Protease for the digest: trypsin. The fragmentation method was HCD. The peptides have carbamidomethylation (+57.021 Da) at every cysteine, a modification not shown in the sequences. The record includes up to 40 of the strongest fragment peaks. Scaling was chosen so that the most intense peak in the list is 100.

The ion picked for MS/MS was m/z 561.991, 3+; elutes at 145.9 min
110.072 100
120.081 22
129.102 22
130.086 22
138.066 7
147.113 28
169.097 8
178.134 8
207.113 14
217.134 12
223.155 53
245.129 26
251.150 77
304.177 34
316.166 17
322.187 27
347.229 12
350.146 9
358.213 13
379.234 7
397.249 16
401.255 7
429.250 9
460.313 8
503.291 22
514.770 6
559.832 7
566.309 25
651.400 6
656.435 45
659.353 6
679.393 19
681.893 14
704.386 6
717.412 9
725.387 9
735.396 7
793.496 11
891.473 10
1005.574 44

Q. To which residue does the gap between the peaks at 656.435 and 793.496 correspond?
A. The residue matching the gap of 137.061 is histidine (H), residue mass 137.059.

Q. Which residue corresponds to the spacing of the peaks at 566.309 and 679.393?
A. The observed gap, 113.084, agrees with the residue mass of leucine or isoleucine (L/I), 113.084.

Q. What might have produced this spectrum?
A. HLAPFLPN[+0.9840]HPVISLK
Confidence: almost certain

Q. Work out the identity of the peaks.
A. [(147.11, "y1+"), (347.23, "y3+"), (460.31, "y4+"), (656.44, "y6+"), (793.50, "y7+"), (397.25, "y7++"), (1005.57, "y9+"), (503.29, "y9++"), (559.83, "y10++"), (681.89, "y12++"), (717.41, "y13++"), (251.15, "b2+"), (322.19, "b3+"), (566.31, "b5+"), (679.39, "b6+"), (891.47, "b8+"), (514.77, "b9++"), (129.10, "y1-H2O+"), (130.09, "y1-NH3+"), (304.18, "b3-H2O+"), (223.16, "a2+"), (651.40, "a6+"), (169.10, "internal AP"), (217.13, "internal PF-CO"), (245.13, "internal PF"), (316.17, "internal APF"), (350.15, "internal PN[+0.9840]H"), (358.21, "internal PFL"), (429.25, "internal LAPF"), (659.35, "internal PN[+0.9840]HPVI"), (110.07, "Imm-H"), (120.08, "Imm-F")]

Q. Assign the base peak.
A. m/z 110.072 is assigned as Imm-H, that is, the immonium ion of histidine.